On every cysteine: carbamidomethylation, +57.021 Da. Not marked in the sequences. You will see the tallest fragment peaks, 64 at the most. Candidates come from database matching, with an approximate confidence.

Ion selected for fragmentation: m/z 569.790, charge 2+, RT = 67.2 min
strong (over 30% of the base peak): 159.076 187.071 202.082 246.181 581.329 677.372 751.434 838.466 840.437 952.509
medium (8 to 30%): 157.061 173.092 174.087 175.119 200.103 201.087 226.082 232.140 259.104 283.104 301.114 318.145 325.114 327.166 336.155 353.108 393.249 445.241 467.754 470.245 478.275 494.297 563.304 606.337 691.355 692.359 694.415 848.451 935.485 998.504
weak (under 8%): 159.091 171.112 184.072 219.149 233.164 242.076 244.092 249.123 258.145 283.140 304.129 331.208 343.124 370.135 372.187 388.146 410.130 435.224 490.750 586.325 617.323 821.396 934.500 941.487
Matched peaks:
581.329	y5
159.076	a2
187.071	b2
751.434	y7
838.466	y8
952.509	y9
202.082	internal NS
246.181	y2
318.145	internal STF-H2O
393.249	y3
694.415	y6
935.485	y9-NH3
494.297	y4
336.155	internal STF
174.087	internal NS-CO
301.114	b3
259.104	internal NSG
467.754	y9-H2O++
226.082	internal EN-H2O
283.104	b3-H2O
934.500	y9-H2O
435.224	internal STFV
249.123	internal TF
388.146	b4
370.135	b4-H2O
184.072	internal NS-H2O
244.092	internal EN
372.187	internal NSGI
171.112	internal GI
258.145	internal SGI
Best match: GENSGISTFVK
Reliability: 99%
Chemical formula: C49H79N13O18; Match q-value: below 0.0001; Observed mass: 1137.565 Da

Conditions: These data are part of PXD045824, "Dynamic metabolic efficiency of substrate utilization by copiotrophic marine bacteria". The study's record names Alteromonas macleodii and Ruegeria pomeroyi DSS-3. Conditions of this sample: strain: DSS-3; material: cells; medium: acetate. The enzyme used for digestion was trypsin. The instrument in this experiment was Orbitrap Fusion.